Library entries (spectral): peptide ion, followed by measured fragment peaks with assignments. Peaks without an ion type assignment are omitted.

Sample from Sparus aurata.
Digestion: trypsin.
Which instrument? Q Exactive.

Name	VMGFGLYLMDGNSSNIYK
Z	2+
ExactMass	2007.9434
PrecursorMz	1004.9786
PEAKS
1128.491   100 y10
1241.575   88 y11
1404.643   81 y12
997.451   68 y9
147.112   66 y1
882.429   65 y8
288.136   60 b3
203.120   56 a2
231.115   44 b2
310.175   40 y2
262.118   38 int. GFG
375.201   29 int. GFGL
1574.744   26 y14
334.175   25 int. GLY
537.302   20 y4
Reliability: 0.99

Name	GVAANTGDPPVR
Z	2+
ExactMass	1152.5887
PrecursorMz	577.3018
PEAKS
468.292   100 y4
228.134   24 b3
157.097   24 b2
129.102   24 a2
855.430   7 y8
640.340   5 y6
741.388   5 y7
175.119   5 y1
143.081   4 int. AA
419.214   4 y8-H2O++
115.087   4 int. AA-CO
451.263   3 y4-NH3
257.124   3 int. AAN
299.171   3 b4
216.098   3 int. NT
926.468   3 y9
271.176   3 a4
186.087   3 int. AN
87.056   3 Imm-N
450.281   2 y4-H2O
371.240   2 y3
997.507   2 y10
838.406   2 y8-NH3
396.187   1 b5-NH3
837.419   1 y8-H2O
490.746   1 y10-NH3++
197.128   1 int. PV
358.172   1 int. AANT
454.731   1 y9-H2O++
188.103   1 int. NT-CO
583.320   1 y5
388.145   1 int. NTGD
Reliability: 0.99

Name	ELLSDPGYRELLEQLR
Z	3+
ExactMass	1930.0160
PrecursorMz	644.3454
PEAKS
687.378   100 y11++
215.138   21 a2
844.949   13 y14++
788.407   12 y13++
243.133   8 b2
678.866   7 y11-NH3++
136.075   5 Imm-Y
175.118   4 y1
225.123   3 b2-H2O
638.852   3 y10++
744.891   3 y12++
416.260   3 y3
338.206   3 b3-H2O
173.128   2 int. LS-CO
658.386   2 y5
201.123   2 int. LS
545.303   2 y4
199.180   2 int. LL-CO
900.513   2 y7
183.112   1 int. LS-H2O
771.467   1 y6
678.373   1 y11-H2O++
227.174   1 int. LL
Reliability: 0.99

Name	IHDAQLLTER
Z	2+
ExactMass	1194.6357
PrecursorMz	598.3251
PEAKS
945.494   100 y8
541.780   86 y9++
251.149   61 b2
110.071   58 Imm-H
830.467   38 y7
86.097   34 Imm-L/I
175.118   26 y1
253.092   25 int. HD
223.154   19 a2
366.175   17 b3
759.431   14 y6
631.374   13 y5
84.045   9 Imm-E-H2O
405.207   9 y3
518.291   8 y4
532.775   8 y9-H2O++
101.071   7 Imm-Q
215.138   6 int. LT
102.055   6 Imm-E
315.129   5 int. DAQ
304.160   4 y2
452.186   4 int. HDAQ
324.128   4 int. HDA
428.211   4 int. DAQL
565.268   4 b5
388.181   3 y3-NH3
1082.555   3 y9
158.092   3 y1-NH3
437.212   3 b4
112.087   3 Imm-R-NH3
Reliability: 0.99